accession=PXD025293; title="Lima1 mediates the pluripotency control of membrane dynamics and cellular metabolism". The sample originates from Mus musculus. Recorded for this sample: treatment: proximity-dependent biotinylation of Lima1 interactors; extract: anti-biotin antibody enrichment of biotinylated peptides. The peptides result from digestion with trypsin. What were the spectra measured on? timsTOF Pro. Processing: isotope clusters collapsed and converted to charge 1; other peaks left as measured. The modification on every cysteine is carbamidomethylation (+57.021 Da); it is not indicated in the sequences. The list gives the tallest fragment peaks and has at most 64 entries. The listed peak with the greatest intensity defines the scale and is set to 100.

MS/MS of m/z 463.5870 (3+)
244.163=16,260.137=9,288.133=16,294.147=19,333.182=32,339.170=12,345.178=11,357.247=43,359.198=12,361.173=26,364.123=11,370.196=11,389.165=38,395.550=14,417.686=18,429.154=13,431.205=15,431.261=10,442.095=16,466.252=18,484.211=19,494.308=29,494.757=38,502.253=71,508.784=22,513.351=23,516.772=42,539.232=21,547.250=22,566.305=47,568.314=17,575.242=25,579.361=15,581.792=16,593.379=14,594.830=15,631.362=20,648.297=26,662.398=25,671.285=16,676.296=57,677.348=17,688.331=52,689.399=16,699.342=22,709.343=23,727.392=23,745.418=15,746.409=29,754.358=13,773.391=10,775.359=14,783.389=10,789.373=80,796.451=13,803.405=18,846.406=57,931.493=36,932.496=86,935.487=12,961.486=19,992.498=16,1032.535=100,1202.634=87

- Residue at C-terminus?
  K (lysine).

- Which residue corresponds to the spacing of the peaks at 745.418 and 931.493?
  Gap of 186.075 observed, consistent with residue mass 186.079 for tryptophan (W).

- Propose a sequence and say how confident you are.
  SVAVTWGGHHIPK, almost certain

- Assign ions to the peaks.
  244.163: y2 | 357.247: y3 | 389.165: int GGHH | 466.252: y8²⁺ | 494.308: y4 | 516.772: y9²⁺ | 566.305: y10²⁺ | 631.362: y5 | 745.418: y7 | 931.493: y8 | 1032.535: y9 | 1202.634: y11

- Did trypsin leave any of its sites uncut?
  It has none.